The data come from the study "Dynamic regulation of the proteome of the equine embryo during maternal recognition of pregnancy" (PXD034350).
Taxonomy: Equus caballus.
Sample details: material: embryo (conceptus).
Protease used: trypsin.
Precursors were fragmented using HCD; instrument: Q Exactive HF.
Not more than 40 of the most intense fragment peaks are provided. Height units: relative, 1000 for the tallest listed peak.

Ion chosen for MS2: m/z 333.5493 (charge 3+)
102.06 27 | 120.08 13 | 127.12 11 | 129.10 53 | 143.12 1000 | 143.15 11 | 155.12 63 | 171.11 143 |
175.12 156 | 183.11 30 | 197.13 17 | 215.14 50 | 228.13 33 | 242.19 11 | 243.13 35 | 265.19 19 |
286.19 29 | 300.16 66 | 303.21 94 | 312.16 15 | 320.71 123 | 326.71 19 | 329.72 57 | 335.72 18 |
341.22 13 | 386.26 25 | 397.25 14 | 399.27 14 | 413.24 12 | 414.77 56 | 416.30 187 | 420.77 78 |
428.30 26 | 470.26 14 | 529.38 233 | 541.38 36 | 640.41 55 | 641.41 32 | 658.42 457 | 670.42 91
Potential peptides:
#1 QIVELIRK	98%
Theoretical neutral mass: 997.6284 Da
Error: -2.3 ppm
Bonds covered: 4 of 7
Species: Equus caballus
Order not fixed by the main ion series: Q1-V3, R7-K8
Peaks accounted for: 102.06 [imm E], 129.10 [y1-H2O], 265.19 [y4++], 286.19 [y2-NH3], 303.21 [y2], 320.71 [y5-H2O++], 329.72 [y5++], 341.22 [b3], 399.27 [y3-NH3], 416.30 [y3], 470.26 [b4], 529.38 [y4], 640.41 [y5-H2O], 658.42 [y5]